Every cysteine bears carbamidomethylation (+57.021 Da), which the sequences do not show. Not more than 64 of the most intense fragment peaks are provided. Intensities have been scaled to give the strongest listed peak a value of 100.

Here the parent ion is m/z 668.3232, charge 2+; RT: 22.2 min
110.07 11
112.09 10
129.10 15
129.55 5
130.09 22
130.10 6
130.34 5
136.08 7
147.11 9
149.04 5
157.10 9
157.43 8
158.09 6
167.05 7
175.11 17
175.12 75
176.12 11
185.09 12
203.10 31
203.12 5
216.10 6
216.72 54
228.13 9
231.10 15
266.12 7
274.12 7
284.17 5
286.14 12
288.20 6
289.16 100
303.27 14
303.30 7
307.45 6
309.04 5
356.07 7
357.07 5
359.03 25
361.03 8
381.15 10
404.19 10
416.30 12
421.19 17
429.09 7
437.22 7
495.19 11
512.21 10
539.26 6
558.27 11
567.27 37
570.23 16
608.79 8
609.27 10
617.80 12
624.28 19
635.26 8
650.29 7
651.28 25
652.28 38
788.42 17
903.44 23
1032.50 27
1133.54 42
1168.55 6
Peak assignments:
- 175.12: y1
- 288.20: y2
- 416.30: y3
- 788.42: y6
- 903.44: y7
- 1032.50: y8
- 1133.54: y9
- 567.27: y9(2+)
- 617.80: y10(2+)
- 203.10: b2
- 158.09: y1-NH3
- 558.27: y9-H2O(2+)
- 608.79: y10-H2O(2+)
- 185.09: b2-H2O
- 286.14: b3-H2O
- 175.11: a2
- 112.09: R-NH3 immonium
- 176.12: y1+i
Possible identities:
1. TTTEDENEKLR [0.99]
PTMs: none
Formula: C53H90N16O24
Calculated monoisotopic mass: 1334.6314 Da
Precursor error: +0.3 ppm
Matched intensity: 38%
Cleavages seen: 8 of 10
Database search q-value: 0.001
Taxon: Homo sapiens
Measured neutral mass: 1334.632 Da
Order not shown by the fragments: E6-E8

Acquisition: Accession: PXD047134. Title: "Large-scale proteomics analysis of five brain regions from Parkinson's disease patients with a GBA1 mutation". The sample was sourced from Homo sapiens. Non-targeted proteomics of post-mortem brain tissue from Parkinson's disease patients with a GBA1 mutation, idiopathic Parkinson's disease patients and matched controls. The study asks how protein levels and pathways differ between these groups across five brain regions. Conditions of this sample: material: brain tissue; clinical group: idiopathic Parkinson's disease. The protein sample was treated with trypsin for digestion. Precursors were fragmented using HCD; instrument: Q Exactive HF.